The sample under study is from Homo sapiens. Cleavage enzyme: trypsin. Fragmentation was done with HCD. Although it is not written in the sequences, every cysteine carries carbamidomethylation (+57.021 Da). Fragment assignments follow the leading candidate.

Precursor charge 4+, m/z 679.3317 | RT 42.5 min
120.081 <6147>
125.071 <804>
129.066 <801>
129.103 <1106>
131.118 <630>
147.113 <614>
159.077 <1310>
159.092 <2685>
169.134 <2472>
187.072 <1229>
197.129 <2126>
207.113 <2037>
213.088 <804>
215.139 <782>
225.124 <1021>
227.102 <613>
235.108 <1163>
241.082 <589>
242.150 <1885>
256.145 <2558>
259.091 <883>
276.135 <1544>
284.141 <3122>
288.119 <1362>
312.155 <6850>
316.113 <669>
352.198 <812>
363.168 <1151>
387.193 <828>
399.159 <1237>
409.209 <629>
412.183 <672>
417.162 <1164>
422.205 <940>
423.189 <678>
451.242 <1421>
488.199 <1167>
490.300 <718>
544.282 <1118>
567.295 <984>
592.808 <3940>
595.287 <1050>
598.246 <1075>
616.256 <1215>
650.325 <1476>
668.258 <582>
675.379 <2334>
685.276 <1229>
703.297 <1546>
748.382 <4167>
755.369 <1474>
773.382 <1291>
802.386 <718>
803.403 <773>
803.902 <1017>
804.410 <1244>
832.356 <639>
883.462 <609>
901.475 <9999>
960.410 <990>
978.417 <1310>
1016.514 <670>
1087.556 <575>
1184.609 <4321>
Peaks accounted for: y8 = 901.48; int PVD = 312.16; Imm-F = 120.08; y10 = 1184.61; y13(2+) = 748.38; y10(2+) = 592.81; int PW = 284.14; Imm-W = 159.09; int PW-28 = 256.15; int PV-28 = 169.13; y6 = 675.38; int PV = 197.13; int SF-28 = 207.11; int QL = 242.15; b7 = 703.30; int FQ = 276.14; y11(2+) = 650.33; y8(2+) = 451.24; b3 = 288.12; b2 = 159.08; b9 = 978.42; y14-17(2+) isotope = 804.41; int GE = 187.07; b7-18 = 685.28; b6 = 616.26; b5 = 488.20; b4 = 417.16; int SF = 235.11; int QSF = 363.17; y9(2+) = 544.28; y1-18 = 129.10; b6-18 = 598.25; int PVDPW = 595.29; y14-17(2+) = 803.90; b9-18 = 960.41; int EE = 259.09; int DP = 213.09; y14-18(2+) = 803.40; y4 = 490.30; int PEGQ = 412.18; int GEE = 316.11; b8-18 = 832.36; int PVDP = 409.21; y1 = 147.11; int PE = 227.10; y8-18 = 883.46; int EE-18 = 241.08; y9 = 1087.56
Peptide call: TGEEAQSFQLQPVDPWPEGQSQKK (confidence 99%)
PTMs: none; Elemental formula: C119H180N32O41; Monoisotopic mass: 2713.2984 Da; Bond coverage: 15 of 23; Protein's organism: Homo sapiens